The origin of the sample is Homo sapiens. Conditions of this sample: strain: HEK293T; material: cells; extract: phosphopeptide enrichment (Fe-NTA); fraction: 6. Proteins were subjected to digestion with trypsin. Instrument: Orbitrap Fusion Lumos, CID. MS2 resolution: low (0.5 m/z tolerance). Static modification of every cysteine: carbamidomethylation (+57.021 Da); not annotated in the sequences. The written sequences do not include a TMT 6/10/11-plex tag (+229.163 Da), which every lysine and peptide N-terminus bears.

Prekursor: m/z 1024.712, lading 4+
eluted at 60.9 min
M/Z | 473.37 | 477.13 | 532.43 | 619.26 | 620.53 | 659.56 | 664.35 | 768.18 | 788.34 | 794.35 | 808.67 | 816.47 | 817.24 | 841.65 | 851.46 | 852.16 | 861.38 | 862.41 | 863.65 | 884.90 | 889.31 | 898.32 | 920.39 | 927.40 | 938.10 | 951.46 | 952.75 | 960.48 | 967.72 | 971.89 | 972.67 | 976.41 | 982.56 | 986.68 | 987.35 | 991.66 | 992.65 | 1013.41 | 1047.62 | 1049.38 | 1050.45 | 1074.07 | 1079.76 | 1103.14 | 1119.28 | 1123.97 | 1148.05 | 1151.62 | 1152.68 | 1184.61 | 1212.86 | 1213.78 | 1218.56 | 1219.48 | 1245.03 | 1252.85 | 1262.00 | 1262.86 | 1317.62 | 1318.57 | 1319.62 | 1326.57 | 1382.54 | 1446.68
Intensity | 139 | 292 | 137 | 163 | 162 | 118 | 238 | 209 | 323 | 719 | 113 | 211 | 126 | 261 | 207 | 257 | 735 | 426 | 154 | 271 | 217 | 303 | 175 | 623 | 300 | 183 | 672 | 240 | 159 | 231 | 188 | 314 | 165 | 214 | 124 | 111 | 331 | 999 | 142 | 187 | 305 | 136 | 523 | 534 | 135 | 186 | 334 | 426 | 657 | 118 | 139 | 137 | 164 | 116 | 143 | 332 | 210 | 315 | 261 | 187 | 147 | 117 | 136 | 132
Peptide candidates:
#1 QGSGSSQPMEVQEGYGFGS[+79.9663]GDDPYSSAEPHVSGVK (confidence 0.80)
#2 another sequence or form (confidence 0.20)
Observed mass: 4094.819 Da
Peaks accounted for: 532.43 y3; 619.26 y4; 620.53 y10^2; 768.18 y20^3; 841.65 y22^3; 851.46 y14^2; 861.38 b7; 862.41 b7 M+1; 927.40 y24^3; 952.75 y7; 1049.38 y18^2; 1074.07 y19-H3PO4^2; 1151.62 y20^2; 1152.68 y9; 1212.86 y22-H3PO4^2; 1218.56 b10; 1219.48 b10 M+1; 1262.00 y22^2; 1317.62 b11; 1318.57 b11 M+1; 1326.57 y11 or y23^2